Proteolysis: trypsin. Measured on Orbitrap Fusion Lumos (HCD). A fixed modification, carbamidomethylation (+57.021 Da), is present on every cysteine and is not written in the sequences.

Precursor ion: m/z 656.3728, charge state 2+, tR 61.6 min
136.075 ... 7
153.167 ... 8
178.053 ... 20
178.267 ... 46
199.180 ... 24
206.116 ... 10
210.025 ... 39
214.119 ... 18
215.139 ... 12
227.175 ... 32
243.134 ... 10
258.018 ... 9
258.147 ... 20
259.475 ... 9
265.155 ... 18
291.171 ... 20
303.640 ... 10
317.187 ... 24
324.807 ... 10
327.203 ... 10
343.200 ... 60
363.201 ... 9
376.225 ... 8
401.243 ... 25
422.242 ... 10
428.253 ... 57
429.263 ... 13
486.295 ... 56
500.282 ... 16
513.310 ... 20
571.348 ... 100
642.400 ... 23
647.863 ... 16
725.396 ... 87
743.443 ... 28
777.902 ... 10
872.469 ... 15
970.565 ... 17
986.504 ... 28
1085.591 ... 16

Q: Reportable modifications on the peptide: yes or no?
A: None to report.

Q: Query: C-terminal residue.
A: Arginine [R].

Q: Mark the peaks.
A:
y4 500.28
y6 725.40
y6 2+ 363.20
y7 872.47
y8 986.50
b2 227.18
a2 199.18
prec-NH3 2+ 647.86
internal-LVN 327.20
internal-PQPV 422.24

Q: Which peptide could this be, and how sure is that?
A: LLVNFPQPVER
Confidence in the match: 0.99

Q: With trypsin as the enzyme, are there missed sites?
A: None present.

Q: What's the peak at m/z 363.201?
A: Ion: y6 2+. m/z: 363.201. Corresponds to the last 6 residues (PQPVER), charge 2+.

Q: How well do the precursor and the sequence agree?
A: The computed m/z is 656.3746; the error is therefore -2.8 ppm.

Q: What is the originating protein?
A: Dynein axonemal assembly factor 6 (Dnaaf6, Q3KNI6), residues 179 to 189.